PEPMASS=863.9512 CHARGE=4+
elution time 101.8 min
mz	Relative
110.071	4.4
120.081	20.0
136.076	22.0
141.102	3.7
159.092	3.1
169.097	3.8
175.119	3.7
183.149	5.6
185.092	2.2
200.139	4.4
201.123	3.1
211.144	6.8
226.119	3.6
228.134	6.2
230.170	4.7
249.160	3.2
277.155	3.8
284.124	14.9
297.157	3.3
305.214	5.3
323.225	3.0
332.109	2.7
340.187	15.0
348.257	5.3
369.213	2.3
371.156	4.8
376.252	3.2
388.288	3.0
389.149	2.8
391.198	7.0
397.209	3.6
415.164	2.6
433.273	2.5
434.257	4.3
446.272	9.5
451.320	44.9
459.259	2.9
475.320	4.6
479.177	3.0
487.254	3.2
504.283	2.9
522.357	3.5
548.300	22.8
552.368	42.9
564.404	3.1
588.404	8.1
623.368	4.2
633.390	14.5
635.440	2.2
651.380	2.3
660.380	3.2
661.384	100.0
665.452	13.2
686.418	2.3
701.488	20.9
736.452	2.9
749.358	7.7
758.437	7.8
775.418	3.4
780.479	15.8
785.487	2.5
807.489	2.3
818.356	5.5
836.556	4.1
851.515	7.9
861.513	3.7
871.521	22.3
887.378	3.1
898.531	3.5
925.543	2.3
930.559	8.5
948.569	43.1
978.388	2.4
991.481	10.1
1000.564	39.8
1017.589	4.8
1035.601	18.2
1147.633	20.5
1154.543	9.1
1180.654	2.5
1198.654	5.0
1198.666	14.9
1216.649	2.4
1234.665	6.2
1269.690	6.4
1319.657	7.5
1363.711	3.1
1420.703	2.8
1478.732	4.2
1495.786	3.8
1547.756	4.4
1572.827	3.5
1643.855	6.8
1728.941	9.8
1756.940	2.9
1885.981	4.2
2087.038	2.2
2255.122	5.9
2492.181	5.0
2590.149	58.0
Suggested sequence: [+304.2071]-ENIPLEFSEDC[+57.0215]LYLNIYSPADLTK[+304.2071]
Estimated probability: 99%
Chemical formula: C144[13C]14H244N30[15N]4O49S
Monoisotopic mass: 3451.7718 Da
Precursor mass error: +1.1 ppm
Matched intensity: 67%
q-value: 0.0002
Source protein: Carboxylic ester hydrolase (Ces1c, D3ZGK7)
Residues: 141-164
Organism: Rattus norvegicus
Measured neutral mass: 3451.776 Da
Marked peaks: b(3) (661.38); y(1) (451.32); y(6) (948.57); y(2) (552.37); b(6) (1000.56); b(2) (548.30); b(5) (871.52); Y immonium (136.08); b(7) (1147.63); F immonium (120.08); y(7) (1035.60); y(4) (780.48); int PLE (340.19); int PAD (284.12); y(8) (1198.67); a(3) (633.39); y(3) (665.45); y(6)-H2O (930.56); y(5) (851.52); b(4) (758.44); int YLN (391.20); int IP (211.14); b(8) (1234.67); int NI (228.13); b(16) (2255.12); int IP-CO (183.15); tag ion (305.21); int SPAD (371.16); y(7)-H2O (1017.59); int NI-CO (200.14); b(1) (434.26); b(10) (1478.73); int PA (169.10); int LY (277.16); int PA-CO (141.10); int PADL (397.21); int PLEF (487.25); int LY-CO (249.16); b(9) (1363.71); int FSED (479.18); int LYLN (504.28); int DC[+57.0215]L (389.15); int SED (332.11); y(8)-H2O (1180.65); b(8)-H2O (1216.65); int SP (185.09)
Apparently also in the isolation window: [+304.2071]-QPVGVASIITPWNFPSAMITR (3+), giving y(1) (175.12); b(4) (686.42); y(7) (775.42); b(5) (785.49); y(11) (1319.66); y(12) (1420.70)

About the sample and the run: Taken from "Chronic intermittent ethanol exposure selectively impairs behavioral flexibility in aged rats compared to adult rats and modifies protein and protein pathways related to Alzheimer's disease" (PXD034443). Organism: Rattus norvegicus. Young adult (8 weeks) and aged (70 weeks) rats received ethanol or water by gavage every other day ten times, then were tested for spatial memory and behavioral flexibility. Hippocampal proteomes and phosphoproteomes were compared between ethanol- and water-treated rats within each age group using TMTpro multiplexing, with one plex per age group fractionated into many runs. Sample details: material: hippocampus; time: young adult (8 weeks old at start); tmt mix: ethanol gavage and water gavage rats; fraction: 24. The enzyme used for digestion was trypsin. The instrument was Q Exactive HF.